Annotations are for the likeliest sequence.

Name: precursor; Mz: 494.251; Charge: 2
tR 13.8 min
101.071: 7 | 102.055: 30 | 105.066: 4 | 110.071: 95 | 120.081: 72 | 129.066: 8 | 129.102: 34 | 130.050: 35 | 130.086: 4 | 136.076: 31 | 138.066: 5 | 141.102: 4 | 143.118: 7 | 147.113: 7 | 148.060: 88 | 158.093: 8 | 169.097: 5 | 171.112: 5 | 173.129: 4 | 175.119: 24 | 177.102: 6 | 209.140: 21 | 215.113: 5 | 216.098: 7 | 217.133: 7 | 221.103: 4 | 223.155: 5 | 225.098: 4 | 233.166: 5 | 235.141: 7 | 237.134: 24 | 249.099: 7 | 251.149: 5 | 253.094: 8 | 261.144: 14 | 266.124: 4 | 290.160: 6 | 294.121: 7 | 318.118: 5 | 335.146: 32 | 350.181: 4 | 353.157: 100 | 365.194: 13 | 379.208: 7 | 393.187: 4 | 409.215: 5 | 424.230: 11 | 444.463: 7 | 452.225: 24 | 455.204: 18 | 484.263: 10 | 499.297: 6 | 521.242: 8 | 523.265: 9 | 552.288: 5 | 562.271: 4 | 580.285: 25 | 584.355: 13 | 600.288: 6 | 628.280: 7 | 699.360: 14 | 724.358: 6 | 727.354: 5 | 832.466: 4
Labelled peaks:
148.060	y(1)
261.144	y(2)
216.098	b(2)
353.157	b(3)
452.225	b(4)
523.265	b(5)
580.285	b(6)
727.354	b(7)
130.050	y(1)-H2O
335.146	b(3)-H2O
562.271	b(6)-H2O
424.230	a(4)
552.288	a(6)
699.360	a(7)
129.066	int. AG
143.118	int. VA-CO
171.112	int. VA
209.140	int. HV-CO
237.134	int. HV
266.124	int. QH
365.194	int. QHV
101.071	immonium Q
102.055	immonium E
110.071	immonium H
120.081	immonium F
Proposed sequence: SQHVAGFLE
Confidence: 0.99
Modifications: none
Formula: C44H66N12O14
Backbone bonds with an ion: 7 of 8
Organism: Clonorchis sinensis
Neutral mass: 986.487 Da
Termini: one end was not made by the enzyme

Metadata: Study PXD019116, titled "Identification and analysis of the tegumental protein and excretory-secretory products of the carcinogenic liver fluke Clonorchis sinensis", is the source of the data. The study covers Rattus norvegicus and Clonorchis sinensis. The sample: time: adult stage. Proteins were proteolysed with trypsin. The measurements were made on LTQ Orbitrap Elite.